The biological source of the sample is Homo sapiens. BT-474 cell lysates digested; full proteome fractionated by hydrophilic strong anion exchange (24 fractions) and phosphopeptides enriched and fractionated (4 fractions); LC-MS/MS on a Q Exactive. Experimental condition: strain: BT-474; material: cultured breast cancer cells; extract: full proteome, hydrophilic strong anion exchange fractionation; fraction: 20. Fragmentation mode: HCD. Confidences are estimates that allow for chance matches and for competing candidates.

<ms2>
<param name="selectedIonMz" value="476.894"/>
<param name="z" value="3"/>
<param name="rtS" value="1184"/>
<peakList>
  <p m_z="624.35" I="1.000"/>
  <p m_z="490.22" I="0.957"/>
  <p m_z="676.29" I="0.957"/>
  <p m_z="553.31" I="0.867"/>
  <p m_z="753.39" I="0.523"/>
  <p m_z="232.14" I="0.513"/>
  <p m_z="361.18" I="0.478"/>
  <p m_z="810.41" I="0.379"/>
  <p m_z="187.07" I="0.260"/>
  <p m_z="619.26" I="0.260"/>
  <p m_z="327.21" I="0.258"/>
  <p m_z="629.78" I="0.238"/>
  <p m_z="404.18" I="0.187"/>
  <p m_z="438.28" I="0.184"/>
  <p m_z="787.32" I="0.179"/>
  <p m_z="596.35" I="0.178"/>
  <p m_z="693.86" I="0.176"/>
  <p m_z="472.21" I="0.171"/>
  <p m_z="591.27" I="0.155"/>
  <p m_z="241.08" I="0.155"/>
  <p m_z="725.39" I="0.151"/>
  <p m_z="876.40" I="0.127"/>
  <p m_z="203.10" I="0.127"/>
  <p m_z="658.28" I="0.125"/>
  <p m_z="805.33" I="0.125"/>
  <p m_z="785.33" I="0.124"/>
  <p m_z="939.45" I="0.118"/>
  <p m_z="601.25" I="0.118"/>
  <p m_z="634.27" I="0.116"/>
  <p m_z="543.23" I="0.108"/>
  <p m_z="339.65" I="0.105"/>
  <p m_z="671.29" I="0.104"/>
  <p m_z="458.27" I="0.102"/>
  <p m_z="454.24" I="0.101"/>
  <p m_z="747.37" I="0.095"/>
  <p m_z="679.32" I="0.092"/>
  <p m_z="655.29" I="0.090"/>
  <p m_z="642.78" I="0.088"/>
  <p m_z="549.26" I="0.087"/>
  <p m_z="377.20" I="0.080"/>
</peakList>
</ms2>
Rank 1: AVRPEAEGEEEGR (0.99)
Calculated mass: 1427.6641 Da
Cleavages seen: 10 of 12
Neutral mass: 1427.660 Da
Residues the ladder does not order: P4-E5, G12-R13
Fragment ions:
- y2, 232.14
- y3, 361.18
- y4, 490.22
- y5, 619.26
- y6, 676.29
- y7, 805.33
- y11 2+, 629.78
- y12 2+, 679.32
- b3, 327.21
- b5, 553.31
- b6, 624.35
- b7, 753.39
- b7 2+, 377.20
- b8, 810.41
- b9, 939.45
- y4-H2O, 472.21
- y5-H2O, 601.25
- y6-H2O, 658.28
- y7-H2O, 787.32
- a6, 596.35
- a7, 725.39
- internal EG, 187.07
- internal RPEA, 454.24